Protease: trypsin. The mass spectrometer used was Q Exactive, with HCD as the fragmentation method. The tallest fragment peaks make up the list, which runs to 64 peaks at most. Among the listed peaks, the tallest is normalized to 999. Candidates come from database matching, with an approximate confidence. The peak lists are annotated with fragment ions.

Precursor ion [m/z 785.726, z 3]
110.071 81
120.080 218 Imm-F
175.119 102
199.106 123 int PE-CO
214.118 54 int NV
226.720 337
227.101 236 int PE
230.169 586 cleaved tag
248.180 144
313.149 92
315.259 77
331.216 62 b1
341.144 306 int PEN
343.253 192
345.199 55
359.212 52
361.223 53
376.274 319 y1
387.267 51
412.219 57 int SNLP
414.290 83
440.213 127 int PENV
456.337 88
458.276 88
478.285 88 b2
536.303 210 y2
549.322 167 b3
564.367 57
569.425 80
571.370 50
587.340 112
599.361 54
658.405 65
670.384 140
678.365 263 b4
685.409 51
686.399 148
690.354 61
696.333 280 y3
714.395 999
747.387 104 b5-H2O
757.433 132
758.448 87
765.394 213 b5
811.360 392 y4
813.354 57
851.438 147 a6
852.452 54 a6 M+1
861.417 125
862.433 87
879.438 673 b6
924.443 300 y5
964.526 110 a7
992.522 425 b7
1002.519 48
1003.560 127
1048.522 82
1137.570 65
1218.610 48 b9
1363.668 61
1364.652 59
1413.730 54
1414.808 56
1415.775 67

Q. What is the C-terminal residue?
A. Lysine (K)

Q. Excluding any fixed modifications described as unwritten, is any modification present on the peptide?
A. Yes, it has a TMT 6/10/11-plex tag on the N-terminus, carbamidomethylation on C14, carbamidomethylation on C15 and a TMT 6/10/11-plex tag on K16.

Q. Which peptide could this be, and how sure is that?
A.
  [TMT6plex]-TFAESNLPENVLDC[Carbamidomethyl]C[Carbamidomethyl]K[TMT6plex] (99%)

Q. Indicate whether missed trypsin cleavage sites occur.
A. No site was missed.

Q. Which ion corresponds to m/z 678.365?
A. m/z 678.365 is labelled b4, which refers to the first 4 residues (TFAE), charge 1+.

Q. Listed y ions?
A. y1, y2, y3, y4 and y5.